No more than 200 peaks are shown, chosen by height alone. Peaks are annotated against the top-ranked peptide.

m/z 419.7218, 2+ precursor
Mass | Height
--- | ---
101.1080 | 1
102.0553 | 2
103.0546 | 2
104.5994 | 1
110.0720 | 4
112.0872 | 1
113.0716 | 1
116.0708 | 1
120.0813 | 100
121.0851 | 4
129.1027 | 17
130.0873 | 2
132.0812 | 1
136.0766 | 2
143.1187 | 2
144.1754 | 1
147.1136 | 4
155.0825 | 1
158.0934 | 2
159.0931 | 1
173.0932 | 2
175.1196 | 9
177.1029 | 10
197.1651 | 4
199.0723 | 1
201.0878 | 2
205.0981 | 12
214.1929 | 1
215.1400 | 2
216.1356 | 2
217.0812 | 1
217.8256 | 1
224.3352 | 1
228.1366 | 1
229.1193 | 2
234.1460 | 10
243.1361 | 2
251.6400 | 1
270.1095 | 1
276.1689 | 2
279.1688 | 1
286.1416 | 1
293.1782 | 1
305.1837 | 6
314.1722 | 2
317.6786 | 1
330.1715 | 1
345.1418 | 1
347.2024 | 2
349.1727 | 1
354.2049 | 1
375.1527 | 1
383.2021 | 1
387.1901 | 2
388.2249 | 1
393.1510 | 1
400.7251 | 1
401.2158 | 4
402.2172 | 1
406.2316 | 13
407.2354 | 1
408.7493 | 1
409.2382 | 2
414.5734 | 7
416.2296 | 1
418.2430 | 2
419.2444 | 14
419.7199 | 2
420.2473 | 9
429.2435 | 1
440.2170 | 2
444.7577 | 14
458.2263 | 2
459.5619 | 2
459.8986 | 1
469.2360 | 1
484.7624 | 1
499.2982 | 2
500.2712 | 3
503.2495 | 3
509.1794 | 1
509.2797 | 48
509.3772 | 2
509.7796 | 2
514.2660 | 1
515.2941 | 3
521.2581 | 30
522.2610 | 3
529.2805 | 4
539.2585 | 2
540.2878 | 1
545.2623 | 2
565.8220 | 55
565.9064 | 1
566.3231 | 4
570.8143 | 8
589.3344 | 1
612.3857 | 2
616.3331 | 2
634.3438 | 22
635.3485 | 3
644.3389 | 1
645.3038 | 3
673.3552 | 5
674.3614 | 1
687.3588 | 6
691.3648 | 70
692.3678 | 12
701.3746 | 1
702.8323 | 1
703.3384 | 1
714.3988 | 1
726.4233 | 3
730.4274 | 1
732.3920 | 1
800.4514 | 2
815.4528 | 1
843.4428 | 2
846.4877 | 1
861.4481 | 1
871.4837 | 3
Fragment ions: 147.1136 (y1 +K) | 234.1460 (y2 +S) | 305.1837 (y3 +A) | 406.2316 (y4 +T) | 521.2581 (y5 +D) | 634.3438 (y6 +I) | 317.6786 (y6(2+)) | 691.3648 (y7 +G) | 205.0981 (b2 +FG) | 129.1027 (y1-18) | 130.0873 (y1-17) | 216.1356 (y2-18) | 388.2249 (y4-18) | 503.2495 (y5-18) | 616.3331 (y6-18) | 673.3552 (y7-18) | 177.1029 (a2) | 419.7199 (p(2+)) | 155.0825 (internal TA-18) | 173.0932 (internal TA) | 199.0723 (internal DT-18) | 217.0812 (internal DT) | 229.1193 (internal ID) | 286.1416 (internal GID) | 375.1527 (internal DTAS) | 387.1901 (internal GIDT) | 101.1080 (imm K) | 120.0813 (imm F) | 121.0851 (imm F 13C) | 407.2354 (y4 13C) | 522.2610 (y5 13C) | 635.3485 (y6 13C) | 674.3614 (y7-18 13C) | 692.3678 (y7 13C)
Putative peptide: FGIDTASK, very strong
Modifications: none
Molecular formula: C37H59N9O13
Calculated monoisotopic mass: 837.4232 Da
Bonds covered: 7 of 7
From protein: HesB-like protein (MMJJ_08070, A0A2L1CA17)
Residues: 40-47
Measured neutral mass: 837.429 Da
Order taken from the database: none

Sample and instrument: The study covers Nitratidesulfovibrio vulgaris str. Hildenborough and Methanococcus maripaludis S2. Protease: trypsin. MS2 spectra: HCD, acquired on Orbitrap Exploris 480.